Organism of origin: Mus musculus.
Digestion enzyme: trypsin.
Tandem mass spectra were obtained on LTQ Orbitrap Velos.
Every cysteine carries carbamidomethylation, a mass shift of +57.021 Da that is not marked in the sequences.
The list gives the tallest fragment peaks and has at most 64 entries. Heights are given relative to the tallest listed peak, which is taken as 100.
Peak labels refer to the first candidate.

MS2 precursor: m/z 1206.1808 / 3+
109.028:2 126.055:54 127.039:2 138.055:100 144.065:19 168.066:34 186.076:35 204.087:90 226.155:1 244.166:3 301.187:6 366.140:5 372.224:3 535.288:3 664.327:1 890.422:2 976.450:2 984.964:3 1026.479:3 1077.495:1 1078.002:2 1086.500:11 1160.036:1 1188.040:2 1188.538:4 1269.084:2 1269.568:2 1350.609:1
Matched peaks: ox HexNAc fragment (138.055), ox HexNAc fragment (144.065), ox HexNAc-2H2O (168.066), ox HexNAc-H2O (186.076), ox HexNAc (204.087), y2-H2O (226.155), y2 (244.166), y3 (301.187), ox HexHexNAc (366.140), y4 (372.224), y5 (535.288), y6 (664.327), y8 (890.422), Y0^2 (984.964), Y1^2 (1086.500), Y2^2 (1188.040), Y2^2 iso1 (1188.538)
Proposed sequence: FFQNGNRTNPEEYAGPK plus an N-glycan near 1648 Da; its composition is open
Conf.: 90%
Neutral mass: 3615.521 Da